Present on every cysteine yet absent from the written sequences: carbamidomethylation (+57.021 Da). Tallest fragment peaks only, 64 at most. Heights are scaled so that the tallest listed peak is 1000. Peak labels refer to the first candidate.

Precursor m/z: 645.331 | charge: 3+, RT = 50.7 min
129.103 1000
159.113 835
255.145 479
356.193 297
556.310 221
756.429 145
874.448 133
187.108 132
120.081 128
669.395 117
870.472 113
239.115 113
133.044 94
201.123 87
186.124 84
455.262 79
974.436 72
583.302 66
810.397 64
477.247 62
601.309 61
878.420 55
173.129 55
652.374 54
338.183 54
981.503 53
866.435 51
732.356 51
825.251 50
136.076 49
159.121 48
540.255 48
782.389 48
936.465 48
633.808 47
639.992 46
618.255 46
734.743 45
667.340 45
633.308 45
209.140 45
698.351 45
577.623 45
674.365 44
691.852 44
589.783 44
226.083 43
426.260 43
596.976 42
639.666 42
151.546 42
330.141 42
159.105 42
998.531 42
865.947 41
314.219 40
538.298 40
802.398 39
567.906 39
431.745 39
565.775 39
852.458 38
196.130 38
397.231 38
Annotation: 255.145 y2 +HV, 356.193 y3 +T, 455.262 y4 +V, 556.310 y5 +T, 669.395 y6 +I, 756.429 y7 +S, 870.472 y8 +N, 998.531 y9 +Q, 810.397 y14^2, 874.448 y15^2 +K, 583.302 y15^3, 187.108 b2 +SV, 936.465 b8, 589.783 b10^2 +QN, 633.308 b11^2 +S, 338.183 y3-H2O, 538.298 y5-H2O, 852.458 y8-H2O, 981.503 y9-NH3, 159.113 a2, 639.666 precursor-NH3^3, 173.129 int(SI-CO), 186.124 int(KG), 201.123 int(SI), 239.115 int(TH), 314.219 int(KGK), 330.141 int(QNS), 120.081 imm F, 133.044 imm C(cam), 633.808 b11^2 iso1
Rank 1: SVKGKEFCQNSITVTHV, probability 99%
Modified residues: only the fixed ones | Calculated monoisotopic mass: 1932.9727 Da | Intensity explained: 60% | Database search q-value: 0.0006 | Measured neutral mass: 1932.971 Da | Cleavage: one end was not made by the enzyme

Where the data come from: Enzymatic digestion was performed using Asp-N. Acquired on Orbitrap Exploris 480 with HCD.